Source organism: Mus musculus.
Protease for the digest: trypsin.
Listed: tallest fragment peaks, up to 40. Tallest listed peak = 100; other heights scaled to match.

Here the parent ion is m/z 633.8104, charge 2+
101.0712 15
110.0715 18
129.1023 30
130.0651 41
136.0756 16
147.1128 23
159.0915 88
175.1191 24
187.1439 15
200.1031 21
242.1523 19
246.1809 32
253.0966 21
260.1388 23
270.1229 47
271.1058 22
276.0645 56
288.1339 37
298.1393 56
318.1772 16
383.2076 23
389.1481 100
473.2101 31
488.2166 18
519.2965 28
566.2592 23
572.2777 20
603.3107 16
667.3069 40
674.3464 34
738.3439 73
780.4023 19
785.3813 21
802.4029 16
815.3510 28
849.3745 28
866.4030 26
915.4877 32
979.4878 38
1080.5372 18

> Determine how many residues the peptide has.
It has 11 residues.

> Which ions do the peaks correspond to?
{"immonium Q": 101.0712, "y1-H2O": 129.1023, "y1": 147.1128, "immonium W": 159.0915, "int QA": 200.1031, "a2": 260.1388, "b2-H2O": 270.1229, "b2": 288.1339, "y3": 318.1772, "b3-H2O": 383.2076, "y5": 566.2592, "y6-CH4SO": 603.3107, "y6": 667.3069, "y7-CH4SO": 674.3464, "y7": 738.3439, "b7-NH3": 785.3813, "b7": 802.4029, "y8-NH3": 849.3745, "y8": 866.4030, "y9-CH4SO": 915.4877, "y9": 979.4878, "y10": 1080.5372}

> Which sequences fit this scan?
WTLQATTM[+15.9949]NGK, very strong

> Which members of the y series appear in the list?
y1, y3, y5, y6, y7, y8, y9 and y10.

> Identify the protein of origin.
Solute carrier family 15 member 1 (Slc15a1, Q9JIP7), residues 304 to 314; number of other genes with the same peptide: 1.

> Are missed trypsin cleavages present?
No site was missed.